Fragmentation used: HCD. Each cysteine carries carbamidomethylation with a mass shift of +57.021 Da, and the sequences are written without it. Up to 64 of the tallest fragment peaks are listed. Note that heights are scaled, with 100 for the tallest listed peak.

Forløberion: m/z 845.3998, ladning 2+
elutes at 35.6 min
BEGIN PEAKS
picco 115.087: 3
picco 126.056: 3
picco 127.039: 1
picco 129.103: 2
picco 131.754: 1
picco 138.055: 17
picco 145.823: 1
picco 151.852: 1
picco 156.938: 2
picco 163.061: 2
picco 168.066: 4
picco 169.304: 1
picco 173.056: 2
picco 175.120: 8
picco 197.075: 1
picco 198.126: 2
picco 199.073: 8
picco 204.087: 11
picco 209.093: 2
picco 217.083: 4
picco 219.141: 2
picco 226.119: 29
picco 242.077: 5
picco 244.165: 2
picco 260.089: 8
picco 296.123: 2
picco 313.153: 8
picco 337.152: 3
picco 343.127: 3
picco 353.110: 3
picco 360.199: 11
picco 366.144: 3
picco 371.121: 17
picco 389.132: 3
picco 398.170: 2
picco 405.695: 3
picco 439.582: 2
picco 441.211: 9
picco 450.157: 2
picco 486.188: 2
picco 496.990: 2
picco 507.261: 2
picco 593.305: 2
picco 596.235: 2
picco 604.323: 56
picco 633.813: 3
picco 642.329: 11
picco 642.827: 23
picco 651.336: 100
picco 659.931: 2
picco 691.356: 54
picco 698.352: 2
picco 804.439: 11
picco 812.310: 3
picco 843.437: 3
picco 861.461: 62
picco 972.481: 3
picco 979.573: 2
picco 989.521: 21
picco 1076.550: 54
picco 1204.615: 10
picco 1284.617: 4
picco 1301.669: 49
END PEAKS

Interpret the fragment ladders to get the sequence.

The precursor m/z of 845.3998 at charge 2+ translates to a neutral mass of 1688.785 Da.

Start at 19.018 (water plus a proton) and follow the y series from the C-terminus:
y1 175.120: +156.102 = R
y3 360.199: +185.079 = possibly A + N, or G + Q (order not shown)
y5 604.323: +244.124 = possibly F + P, or L/I + M (order not shown)
y6 691.356: +87.033 = S
y7 804.439: +113.083 = L/I
y8 861.461: +57.022 = G
y9 989.521: +128.060 = Q
y10 1076.550: +87.029 = S
y11 1204.615: +128.065 = Q
y12 1301.669: +97.054 = P
End of the y ladder to MH+: 388.12 = a gap, left open

b series | from N-terminus | start H+ (1.007):
b2 173.056: +172.049 = possibly D + G (order not shown)
b3 260.089: +87.033 = S
b4 389.132: +129.043 = E
b5 486.188: +97.056 = P

What the steps support is {172.049}SEPQSQGLS{244.124}{185.079}R; they leave the rest open. Read L as L or I.

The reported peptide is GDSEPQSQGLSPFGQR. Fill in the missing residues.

172.049: GD, 172.048 by calculation
244.124: PF, 244.121 by calculation
185.079: GQ, 185.080 by calculation
Peptide mass: 1688.775 Da (calculated).

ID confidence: 99%
Matched peaks: y12²⁺ (651.336), y8 (861.461), y5 (604.323), y6 (691.356), y10 (1076.550), y12 (1301.669), internal PQ (226.119), y12-NH3²⁺ (642.827), y9 (989.521), b4-H2O (371.121), y7 (804.439), y3 (360.199), y12-H2O²⁺ (642.329), y11 (1204.615), internal PQSQ (441.211), internal SE-H2O (199.073), b3 (260.089), internal PQS (313.153), y1 (175.120), b3-H2O (242.077), internal SE (217.083), b4 (389.132), b8-NH3 (812.310), b5 (486.188), b6-H2O (596.235), internal PQ-CO (198.126), b2 (173.056)